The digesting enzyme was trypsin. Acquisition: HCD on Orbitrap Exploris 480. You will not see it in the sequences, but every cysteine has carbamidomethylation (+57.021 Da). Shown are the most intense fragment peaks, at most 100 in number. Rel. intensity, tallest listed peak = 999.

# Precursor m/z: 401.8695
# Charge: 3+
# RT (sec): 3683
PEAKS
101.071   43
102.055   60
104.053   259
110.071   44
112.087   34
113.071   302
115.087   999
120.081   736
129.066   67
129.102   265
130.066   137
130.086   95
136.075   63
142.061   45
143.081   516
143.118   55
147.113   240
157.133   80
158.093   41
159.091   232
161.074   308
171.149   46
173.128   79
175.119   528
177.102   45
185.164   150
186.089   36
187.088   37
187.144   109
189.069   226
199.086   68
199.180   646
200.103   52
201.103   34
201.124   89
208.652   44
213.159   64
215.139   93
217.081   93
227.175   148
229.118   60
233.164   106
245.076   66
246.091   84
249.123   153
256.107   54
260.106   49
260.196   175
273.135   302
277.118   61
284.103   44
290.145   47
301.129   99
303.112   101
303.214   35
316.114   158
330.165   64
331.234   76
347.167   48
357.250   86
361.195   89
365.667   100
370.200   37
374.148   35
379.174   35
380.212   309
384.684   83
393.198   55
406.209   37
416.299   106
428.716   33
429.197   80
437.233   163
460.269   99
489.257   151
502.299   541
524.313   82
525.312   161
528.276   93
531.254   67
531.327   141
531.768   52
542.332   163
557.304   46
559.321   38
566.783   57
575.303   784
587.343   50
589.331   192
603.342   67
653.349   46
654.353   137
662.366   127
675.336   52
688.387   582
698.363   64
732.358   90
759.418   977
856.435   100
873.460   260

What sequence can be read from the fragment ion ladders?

Precursor neutral mass is 1202.587 Da (m/z 401.8695, charge state 3+).

y ladder, starting at 19.018 for water plus a proton, read from the C-terminus:
y1 175.119: +156.101 = R
y2 303.214: +128.095 = K
y3 416.299: +113.085 = L/I
y4 531.327: +115.028 = D
y5 662.366: +131.039 = M
y6 759.418: +97.052 = P
y7 873.460: +114.042 = N
From the final y ion to the full peptide (MH+): 330.13 = a stretch of undetermined residues

b series, reading in from the N-terminus, initial value a proton (1.007):
b2 143.081: +142.074 = possibly A + A
b3 200.103: +57.022 = G

b 200.103 plus y 873.460 differs from the neutral mass plus two protons by 131.04 = M

These singly charged ions give only part of the sequence: [142.074]GMNPMDLKR. Each L may be isoleucine.

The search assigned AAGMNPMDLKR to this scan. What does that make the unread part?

The gap of 142.074 is AA, calculated 142.074.
Its calculated mass is 1202.590 Da, and the precursor gives 1202.587.

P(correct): 99%
Identified fragments:
175.119 y1
303.214 y2
416.299 y3
208.652 y3 2+
531.327 y4
662.366 y5
759.418 y6
380.212 y6 2+
873.460 y7
437.233 y7 2+
566.783 y10 2+
143.081 b2
200.103 b3
158.093 y1-NH3
856.435 y7-NH3
428.716 y7-NH3 2+
115.087 a2
260.106 int AGM
303.112 int GMN
374.148 int AGMN
104.053 imm. M
112.087 imm. R-NH3